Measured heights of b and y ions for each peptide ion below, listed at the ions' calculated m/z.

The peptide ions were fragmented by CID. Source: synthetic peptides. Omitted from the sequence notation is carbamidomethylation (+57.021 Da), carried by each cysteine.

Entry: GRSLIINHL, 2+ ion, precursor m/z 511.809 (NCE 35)
picco 214.130 int. 26 [b2]
picco 264.169 int. 1 [b5++]
picco 269.161 int. 208 [y2]
picco 301.162 int. 12 [b3]
picco 305.190 int. 7 [y5++]
picco 320.711 int. 4 [b6++]
picco 377.732 int. 11 [b7++]
picco 383.204 int. 141 [y3]
picco 405.248 int. 2 [y7++]
picco 414.246 int. 45 [b4]
picco 446.262 int. 1000 [b8++]
picco 483.298 int. 16 [y8++]
picco 496.288 int. 91 [y4]
picco 527.330 int. 201 [b5]
picco 609.372 int. 29 [y5]
picco 640.414 int. 364 [b6]
picco 722.456 int. 13 [y6]
picco 754.457 int. 856 [b7]
picco 809.488 int. 42 [y7]
picco 891.516 int. 58 [b8]

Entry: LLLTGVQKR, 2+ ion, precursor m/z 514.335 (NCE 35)
picco 175.119 int. 48 [y1]
picco 227.175 int. 299 [b2]
picco 265.674 int. 5 [y4++]
picco 294.185 int. 41 [y5++]
picco 303.214 int. 30 [y2]
picco 340.259 int. 64 [b3]
picco 344.709 int. 146 [y6++]
picco 401.251 int. 1000 [y7++]
picco 427.279 int. 4 [b8++]
picco 431.272 int. 110 [y3]
picco 441.307 int. 61 [b4]
picco 457.793 int. 296 [y8++]
picco 498.329 int. 25 [b5]
picco 530.341 int. 77 [y4]
picco 587.362 int. 469 [y5]
picco 597.397 int. 20 [b6]
picco 688.410 int. 718 [y6]
picco 725.456 int. 11 [b7]
picco 801.494 int. 591 [y7]
picco 853.551 int. 16 [b8]
picco 914.578 int. 15 [y8]

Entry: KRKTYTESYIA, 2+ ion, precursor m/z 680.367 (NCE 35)
picco 203.139 int. 2 [y2]
picco 285.203 int. 2 [b2]
picco 413.298 int. 6 [b3]
picco 497.769 int. 12 [b8++]
picco 579.301 int. 263 [b9++]
picco 582.277 int. 2 [y5]
picco 616.320 int. 31 [y10++]
picco 635.843 int. 1000 [b10++]
picco 778.457 int. 13 [b6]
picco 846.388 int. 5 [y7]
picco 907.500 int. 31 [b7]
picco 994.532 int. 4 [b8]
picco 1075.531 int. 4 [y9]
picco 1157.595 int. 21 [b9]

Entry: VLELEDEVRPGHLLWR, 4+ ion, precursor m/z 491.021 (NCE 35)
picco 175.119 int. 1 [y1]
picco 213.160 int. 87 [b2]
picco 242.147 int. 1 [y5+++]
picco 261.154 int. 1 [y6+++]
picco 294.187 int. 2 [y4++]
picco 342.202 int. 21 [b3]
picco 361.198 int. 3 [y2]
picco 362.716 int. 2 [y5++]
picco 378.561 int. 24 [y9+++]
picco 391.227 int. 1 [y6++]
picco 421.575 int. 13 [y10+++]
picco 439.753 int. 7 [y7++]
picco 455.286 int. 11 [b4]
picco 458.905 int. 4 [b12+++]
picco 459.918 int. 25 [y11+++]
picco 474.282 int. 15 [y3]
picco 502.932 int. 26 [y12+++]
picco 517.804 int. 11 [y8++]
picco 534.295 int. 2 [b14+++]
picco 540.627 int. 105 [y13+++]
picco 567.338 int. 16 [y9++]
picco 583.641 int. 1000 [y14+++]
picco 587.366 int. 7 [y4]
picco 619.325 int. 1 [b11++]
picco 621.336 int. 165 [y15+++]
picco 631.859 int. 7 [y10++]
picco 687.854 int. 8 [b12++]
picco 689.373 int. 26 [y11++]
picco 699.356 int. 2 [b6]
picco 724.425 int. 1 [y5]
picco 744.396 int. 1 [b13++]
picco 753.894 int. 20 [y12++]
picco 781.447 int. 1 [y6]
picco 810.436 int. 14 [y13++]
picco 828.399 int. 2 [b7]
picco 874.958 int. 1 [y14++]
picco 878.500 int. 2 [y7]
picco 931.500 int. 1 [y15++]
picco 1083.568 int. 1 [b9]

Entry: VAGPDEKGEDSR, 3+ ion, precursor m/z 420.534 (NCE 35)
picco 171.113 int. 121 [b2]
picco 175.119 int. 4 [y1]
picco 189.093 int. 1 [y3++]
picco 228.134 int. 19 [b3]
picco 262.151 int. 130 [y2]
picco 282.125 int. 2 [y5++]
picco 325.187 int. 1 [b4]
picco 346.172 int. 6 [y6++]
picco 349.179 int. 6 [b7++]
picco 377.178 int. 12 [y3]
picco 410.693 int. 137 [y7++]
picco 440.214 int. 57 [b5]
picco 442.211 int. 6 [b9++]
picco 468.207 int. 13 [y8++]
picco 499.725 int. 115 [b10++]
picco 506.221 int. 2 [y4]
picco 516.733 int. 66 [y9++]
picco 543.241 int. 3 [b11++]
picco 545.244 int. 1000 [y10++]
picco 563.242 int. 10 [y5]
picco 569.257 int. 3 [b6]
picco 580.763 int. 318 [y11++]
picco 691.337 int. 3 [y6]
picco 697.352 int. 1 [b7]
picco 754.373 int. 1 [b8]
picco 820.380 int. 1 [y7]

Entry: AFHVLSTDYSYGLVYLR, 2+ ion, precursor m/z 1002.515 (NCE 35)
picco 288.203 int. 12 [y2]
picco 356.172 int. 250 [b3]
picco 436.219 int. 1 [b8++]
picco 451.266 int. 210 [y3]
picco 455.240 int. 328 [b4]
picco 485.771 int. 1 [y8++]
picco 550.335 int. 160 [y4]
picco 561.267 int. 3 [b10++]
picco 568.324 int. 446 [b5]
picco 655.356 int. 196 [b6]
picco 663.419 int. 69 [y5]
picco 671.309 int. 3 [b12++]
picco 675.340 int. 3 [y11++]
picco 720.440 int. 351 [y6]
picco 756.404 int. 53 [b7]
picco 775.398 int. 1 [y13++]
picco 824.933 int. 14 [y14++]
picco 871.431 int. 304 [b8]
picco 883.504 int. 257 [y7]
picco 893.462 int. 734 [y15++]
picco 915.459 int. 7 [b16++]
picco 966.996 int. 39 [y16++]
picco 970.536 int. 331 [y8]
picco 1034.494 int. 195 [b9]
picco 1121.526 int. 138 [b10]
picco 1133.599 int. 448 [y9]
picco 1248.626 int. 352 [y10]
picco 1284.589 int. 83 [b11]
picco 1341.611 int. 54 [b12]
picco 1349.674 int. 443 [y11]
picco 1436.706 int. 1000 [y12]
picco 1454.695 int. 147 [b13]
picco 1549.790 int. 724 [y13]
picco 1553.763 int. 277 [b14]
picco 1648.858 int. 203 [y14]
picco 1716.827 int. 49 [b15]
picco 1785.917 int. 5 [y15]
picco 1829.911 int. 51 [b16]

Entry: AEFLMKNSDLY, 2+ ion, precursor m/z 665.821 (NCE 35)
picco 182.081 int. 1 [y1]
picco 201.087 int. 44 [b2]
picco 295.165 int. 117 [y2]
picco 348.155 int. 179 [b3]
picco 370.185 int. 2 [y6++]
picco 410.192 int. 25 [y3]
picco 417.713 int. 7 [b7++]
picco 461.229 int. 174 [b8++]
picco 461.239 int. 174 [b4]
picco 492.247 int. 9 [y8++]
picco 497.224 int. 28 [y4]
picco 518.742 int. 235 [b9++]
picco 565.781 int. 501 [y9++]
picco 575.284 int. 1000 [b10++]
picco 592.280 int. 256 [b5]
picco 611.267 int. 46 [y5]
picco 630.302 int. 50 [y10++]
picco 720.375 int. 45 [b6]
picco 739.362 int. 319 [y6]
picco 834.418 int. 43 [b7]
picco 870.403 int. 387 [y7]
picco 921.450 int. 85 [b8]
picco 983.487 int. 145 [y8]
picco 1036.477 int. 488 [b9]
picco 1130.555 int. 126 [y9]
picco 1149.561 int. 535 [b10]
picco 1259.598 int. 1 [y10]

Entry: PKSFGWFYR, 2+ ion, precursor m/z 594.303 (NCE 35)
picco 175.119 int. 9 [y1]
picco 226.155 int. 203 [b2]
picco 259.142 int. 1 [b5++]
picco 313.187 int. 42 [b3]
picco 338.182 int. 26 [y2]
picco 352.182 int. 1 [b6++]
picco 364.679 int. 1 [y5++]
picco 438.214 int. 2 [y6++]
picco 460.255 int. 32 [b4]
picco 485.251 int. 67 [y3]
picco 507.248 int. 4 [b8++]
picco 517.277 int. 23 [b5]
picco 545.777 int. 333 [y8++]
picco 671.330 int. 64 [y4]
picco 703.356 int. 45 [b6]
picco 728.352 int. 180 [y5]
picco 850.425 int. 25 [b7]
picco 875.420 int. 257 [y6]
picco 962.452 int. 1000 [y7]
picco 1013.488 int. 36 [b8]
picco 1090.547 int. 29 [y8]

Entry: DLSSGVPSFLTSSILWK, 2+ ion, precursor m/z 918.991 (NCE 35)
picco 316.150 int. 6 [b3]
picco 333.192 int. 12 [y2]
picco 403.182 int. 5 [b4]
picco 446.276 int. 32 [y3]
picco 460.204 int. 25 [b5]
picco 474.282 int. 4 [y8++]
picco 559.272 int. 240 [b6]
picco 559.360 int. 240 [y4]
picco 591.332 int. 4 [y10++]
picco 639.858 int. 19 [y11++]
picco 646.392 int. 23 [y5]
picco 656.325 int. 6 [b7]
picco 689.392 int. 17 [y12++]
picco 733.424 int. 28 [y6]
picco 743.357 int. 15 [b8]
picco 761.419 int. 39 [y14++]
picco 804.935 int. 41 [y15++]
picco 834.472 int. 55 [y7]
picco 861.477 int. 27 [y16++]
picco 947.556 int. 48 [y8]
picco 1003.509 int. 19 [b10]
picco 1094.625 int. 18 [y9]
picco 1104.557 int. 20 [b11]
picco 1181.656 int. 11 [y10]
picco 1191.589 int. 11 [b12]
picco 1278.621 int. 1000 [b13]
picco 1278.709 int. 1000 [y11]
picco 1377.778 int. 32 [y12]
picco 1391.705 int. 23 [b14]
picco 1434.799 int. 24 [y13]
picco 1504.789 int. 18 [b15]
picco 1521.831 int. 9 [y14]
picco 1608.863 int. 5 [y15]
picco 1690.869 int. 33 [b16]

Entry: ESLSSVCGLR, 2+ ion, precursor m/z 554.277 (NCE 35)
picco 175.119 int. 168 [y1]
picco 217.082 int. 26 [b2]
picco 288.203 int. 51 [y2]
picco 302.665 int. 6 [y5++]
picco 330.166 int. 32 [b3]
picco 345.224 int. 443 [y3]
picco 346.181 int. 57 [y6++]
picco 389.697 int. 83 [y7++]
picco 417.198 int. 51 [b4]
picco 446.239 int. 193 [y8++]
picco 489.755 int. 28 [y9++]
picco 504.230 int. 33 [b5]
picco 505.255 int. 1000 [y4]
picco 603.298 int. 55 [b6]
picco 604.324 int. 463 [y5]
picco 691.356 int. 534 [y6]
picco 763.329 int. 35 [b7]
picco 778.388 int. 489 [y7]
picco 820.351 int. 14 [b8]
picco 891.472 int. 91 [y8]
picco 933.435 int. 49 [b9]
picco 978.504 int. 6 [y9]

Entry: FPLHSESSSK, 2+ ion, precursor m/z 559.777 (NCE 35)
picco 234.145 int. 48 [y2]
picco 245.128 int. 145 [b2]
picco 269.129 int. 4 [y5++]
picco 312.645 int. 5 [y6++]
picco 321.177 int. 29 [y3]
picco 356.177 int. 2 [b6++]
picco 358.213 int. 94 [b3]
picco 381.175 int. 198 [y7++]
picco 399.693 int. 2 [b7++]
picco 408.209 int. 162 [y4]
picco 437.717 int. 312 [y8++]
picco 443.209 int. 20 [b8++]
picco 486.243 int. 1000 [y9++]
picco 486.725 int. 1000 [b9++]
picco 495.271 int. 197 [b4]
picco 537.251 int. 107 [y5]
picco 582.303 int. 25 [b5]
picco 624.284 int. 542 [y6]
picco 711.346 int. 108 [b6]
picco 761.342 int. 715 [y7]
picco 798.378 int. 31 [b7]
picco 874.427 int. 448 [y8]
picco 885.410 int. 42 [b8]
picco 971.479 int. 70 [y9]
picco 972.442 int. 96 [b9]

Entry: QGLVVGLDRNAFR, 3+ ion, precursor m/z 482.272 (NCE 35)
picco 175.119 int. 9 [y1]
picco 186.087 int. 6 [b2]
picco 197.116 int. 2 [y3++]
picco 254.137 int. 9 [y4++]
picco 299.171 int. 35 [b3]
picco 322.187 int. 12 [y2]
picco 332.188 int. 32 [y5++]
picco 389.701 int. 95 [y6++]
picco 393.224 int. 13 [y3]
picco 398.240 int. 16 [b4]
picco 446.243 int. 55 [y7++]
picco 469.775 int. 9 [b9++]
picco 474.754 int. 1000 [y8++]
picco 497.308 int. 5 [b5]
picco 507.267 int. 18 [y4]
picco 524.288 int. 581 [y9++]
picco 526.796 int. 9 [b10++]
picco 562.315 int. 1 [b11++]
picco 573.823 int. 246 [y10++]
picco 630.365 int. 81 [y11++]
picco 635.849 int. 5 [b12++]
picco 658.875 int. 20 [y12++]
picco 663.369 int. 2 [y5]
picco 667.414 int. 25 [b7]
picco 778.395 int. 1 [y6]
picco 782.441 int. 1 [b8]